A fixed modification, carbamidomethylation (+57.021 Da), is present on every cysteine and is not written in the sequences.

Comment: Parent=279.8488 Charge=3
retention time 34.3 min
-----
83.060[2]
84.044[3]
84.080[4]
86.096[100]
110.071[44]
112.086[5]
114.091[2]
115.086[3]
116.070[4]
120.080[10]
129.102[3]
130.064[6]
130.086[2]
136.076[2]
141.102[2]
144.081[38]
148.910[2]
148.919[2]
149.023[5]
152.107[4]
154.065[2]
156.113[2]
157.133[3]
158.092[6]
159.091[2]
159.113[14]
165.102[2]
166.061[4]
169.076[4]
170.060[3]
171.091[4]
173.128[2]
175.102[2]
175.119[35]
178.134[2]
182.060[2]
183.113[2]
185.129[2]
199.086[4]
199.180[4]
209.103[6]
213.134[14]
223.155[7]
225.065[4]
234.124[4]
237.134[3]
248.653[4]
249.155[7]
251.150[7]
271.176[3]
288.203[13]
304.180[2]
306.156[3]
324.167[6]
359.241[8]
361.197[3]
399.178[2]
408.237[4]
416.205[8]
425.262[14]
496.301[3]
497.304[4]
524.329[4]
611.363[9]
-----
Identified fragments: 175.119 (y1 +R) | 288.203 (y2 +L) | 425.262 (y3 +H) | 213.134 (y3²⁺) | 524.329 (y4 +V) | 611.363 (y5 +S) | 158.092 (y1-NH3) | 271.176 (y2-NH3) | 408.237 (y3-NH3) | 199.180 (a2) | 223.155 (internal HL-CO) | 237.134 (internal VH) | 251.150 (internal HL) | 306.156 (internal SVH-H2O) | 324.167 (internal SVH) | 86.096 (imm(L/I)) | 110.071 (imm(H)) | 112.086 (imm(R-NH3))
ID: LLSVHLR
Est. probability: 99%
Mods: none
Chemical formula: C38H68N12O9
Calculated mass: 836.5232 Da
Precursor error: +1.6 ppm
Share of listed intensity explained: 58%
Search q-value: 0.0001
Protein match: Transmembrane protein (TGME49_300220, S8ET43)
Position in protein: 1405-1411
Species: Toxoplasma gondii
Observed mass: 836.525 Da

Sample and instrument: Source organism: Toxoplasma gondii ME49. The sample: strain: ME49; extract: in-gel tryptic digest. Digestion enzyme: trypsin. Which instrument? Orbitrap Eclipse.